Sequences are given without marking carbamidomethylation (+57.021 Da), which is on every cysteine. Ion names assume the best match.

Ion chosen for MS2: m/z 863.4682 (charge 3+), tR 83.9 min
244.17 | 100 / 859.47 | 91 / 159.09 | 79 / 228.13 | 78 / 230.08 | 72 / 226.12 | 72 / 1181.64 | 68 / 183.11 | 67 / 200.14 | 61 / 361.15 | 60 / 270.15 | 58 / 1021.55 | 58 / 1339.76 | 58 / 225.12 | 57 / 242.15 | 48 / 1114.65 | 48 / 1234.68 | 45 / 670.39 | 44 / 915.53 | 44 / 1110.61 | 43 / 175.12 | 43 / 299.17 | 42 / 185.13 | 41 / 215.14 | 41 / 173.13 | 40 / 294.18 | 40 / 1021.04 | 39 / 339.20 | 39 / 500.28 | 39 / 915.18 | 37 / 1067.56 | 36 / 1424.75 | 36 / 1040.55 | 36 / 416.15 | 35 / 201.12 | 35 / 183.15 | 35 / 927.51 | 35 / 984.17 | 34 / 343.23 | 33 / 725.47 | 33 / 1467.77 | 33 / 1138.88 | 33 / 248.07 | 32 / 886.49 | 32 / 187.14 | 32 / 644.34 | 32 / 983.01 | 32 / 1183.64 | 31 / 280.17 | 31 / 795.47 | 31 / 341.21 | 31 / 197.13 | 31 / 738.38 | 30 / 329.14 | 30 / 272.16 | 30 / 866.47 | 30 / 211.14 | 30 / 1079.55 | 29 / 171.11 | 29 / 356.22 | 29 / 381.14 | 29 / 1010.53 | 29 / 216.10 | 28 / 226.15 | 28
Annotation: y2+ 244.17, y5++ 272.16, y10+ 1114.65, y12+ 1339.76, y12++ 670.39, b2+ 248.07, b3+ 361.15, b6+ 644.34, y2-H2O+ 226.15, y18-NH3++ 1021.04, y18-NH3++ isotope 1021.55
Best match: SCLVALYNLNTPQMTLLLADLPK
Confidence: strong
Chemical formula: C116H194N28O34S2; Intensity explained: 19%; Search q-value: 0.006; Source protein: CLIP-associating protein (chb, Q9NBD7); Location: 1030-1052; Species: Drosophila melanogaster; Neutral mass: 2587.383 Da

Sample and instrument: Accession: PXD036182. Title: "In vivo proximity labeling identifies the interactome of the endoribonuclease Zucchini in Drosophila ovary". Origin (species): Drosophila melanogaster. The sample: material: ovary; genotype: transgenic Zucchini-TurboID; treatment: bait: Zucchini-TurboID; extract: streptavidin-enriched biotinylated peptides. The peptides result from digestion with trypsin. Acquisition details: instrument Orbitrap Eclipse, fragmentation HCD.